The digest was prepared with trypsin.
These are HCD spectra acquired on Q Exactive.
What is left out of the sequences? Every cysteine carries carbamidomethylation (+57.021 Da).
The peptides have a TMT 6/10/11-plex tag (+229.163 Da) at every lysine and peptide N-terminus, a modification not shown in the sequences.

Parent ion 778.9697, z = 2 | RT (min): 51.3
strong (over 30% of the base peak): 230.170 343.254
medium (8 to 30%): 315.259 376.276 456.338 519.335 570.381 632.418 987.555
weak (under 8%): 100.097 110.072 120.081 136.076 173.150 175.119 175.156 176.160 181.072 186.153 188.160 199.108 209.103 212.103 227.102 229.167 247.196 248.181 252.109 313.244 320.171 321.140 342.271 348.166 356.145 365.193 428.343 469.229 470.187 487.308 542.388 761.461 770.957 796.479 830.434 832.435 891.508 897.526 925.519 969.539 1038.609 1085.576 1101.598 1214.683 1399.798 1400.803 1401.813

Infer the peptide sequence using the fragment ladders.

The neutral mass calculated from the precursor m/z 778.9697 and charge 2+ is 1555.925 Da.

y ladder, read from the C-terminal end, beginning with water plus a proton (19.018):
y1 376.276: +357.258 = K(+229.16)
y2 519.335: +143.059 = E(+14.02)
y3 632.418: +113.083 = L/I
y4 761.461: +129.043 = E
y6 987.555: +226.094 = a gap that fits E + P (order open)
y7 1101.598: +114.043 = N
y8 1214.683: +113.085 = L/I
Last y ion to whole peptide (MH+): 342.25 = L/I with the terminal +229.16

From a start of one proton (1.007), the b ions read from the N-terminal end:
b1 343.254: +342.247 = L/I with the terminal +229.16
b2 456.338: +113.084 = L/I
b3 570.381: +114.043 = N
b5 796.479: +226.098 = a gap that fits E + P (order open)
b6 925.519: +129.040 = E
b7 1038.609: +113.090 = L/I
From the last b ion up to MH+ less water: 500.31 = a gap (residues unknown)

What the steps support is LLN[gap 226.098]ELE[+14.0157]K; they leave the rest open. Leu and Ile weigh the same, so both are written L.

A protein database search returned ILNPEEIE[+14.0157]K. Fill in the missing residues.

- PE: calculated 226.095, observed 226.098
Total: 1555.923 Da calculated, 1555.925 Da from the precursor.

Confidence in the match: 0.90
Assigned peaks: 376.276 is y1 +K, 519.335 is y2 +E[+14.0157], 632.418 is y3 +I, 761.461 is y4 +E, 987.555 is y6 +PE, 1101.598 is y7 +N, 1214.683 is y8 +L, 343.254 is b1 +I, 456.338 is b2 +L, 570.381 is b3 +N, 796.479 is b5 +PE, 925.519 is b6 +E, 1038.609 is b7 +I, 969.539 is y6-H2O, 315.259 is a1, 428.343 is a2, 542.388 is a3, 897.526 is a6, 199.108 is PE-CO internal, 212.103 is NP internal, 227.102 is PE internal, 356.145 is PEE internal, 469.229 is PEEI internal, 470.187 is NPEE internal, 230.170 is intact tag